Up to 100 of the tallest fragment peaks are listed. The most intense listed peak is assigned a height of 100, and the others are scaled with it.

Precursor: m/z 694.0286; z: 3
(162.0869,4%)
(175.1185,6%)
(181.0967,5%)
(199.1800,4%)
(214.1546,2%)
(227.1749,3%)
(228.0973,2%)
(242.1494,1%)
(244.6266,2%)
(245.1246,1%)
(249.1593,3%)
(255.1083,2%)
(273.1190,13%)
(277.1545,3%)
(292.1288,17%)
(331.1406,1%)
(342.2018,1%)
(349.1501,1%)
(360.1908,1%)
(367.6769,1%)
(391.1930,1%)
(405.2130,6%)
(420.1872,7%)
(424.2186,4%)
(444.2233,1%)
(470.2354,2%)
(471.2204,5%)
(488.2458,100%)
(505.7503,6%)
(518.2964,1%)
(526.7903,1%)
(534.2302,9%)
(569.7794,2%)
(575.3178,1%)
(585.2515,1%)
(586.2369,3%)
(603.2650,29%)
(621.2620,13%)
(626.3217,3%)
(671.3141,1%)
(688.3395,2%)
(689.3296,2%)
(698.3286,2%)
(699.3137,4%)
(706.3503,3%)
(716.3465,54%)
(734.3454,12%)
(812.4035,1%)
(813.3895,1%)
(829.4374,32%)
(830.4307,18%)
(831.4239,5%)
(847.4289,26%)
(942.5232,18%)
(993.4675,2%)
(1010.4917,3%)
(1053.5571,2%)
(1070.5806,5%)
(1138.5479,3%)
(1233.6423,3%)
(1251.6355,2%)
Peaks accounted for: y1 175.1185, int IL-CO 199.1800, int QL-CO 214.1546, int IL 227.1749, int QL 242.1494, y4^2 244.6266, a2 245.1246, int LY-CO 249.1593, b2-H2O 255.1083, b2 273.1190, int LY 277.1545, int YQ 292.1288, int FNS-H2O 331.1406, int LLD 342.2018, int FNS 349.1501, y3 391.1930, int LYQ 405.2130, b3 420.1872, y4-H2O 470.2354, y4-NH3 471.2204, y4 488.2458, int ILYQ 518.2964, y9-H2O^2 526.7903, b4 534.2302, b5 621.2620, a6 706.3503, b6 734.3454, y7 829.4374, b7 847.4289, y8 942.5232, b8-NH3 993.4675, b8 1010.4917, y9-NH3 1053.5571, y9 1070.5806, b9 1138.5479, y10 1233.6423, b10 1251.6355
First choice: [Carbamidomethyl]-SQFNSILYQLLLDPSER (0.70)

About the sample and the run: The material is from Arabidopsis thaliana. The study determines the structure and flexibility of the plant TPLATE endocytic complex by integrative structural approaches including crosslinking mass spectrometry. Cleaved with trypsin.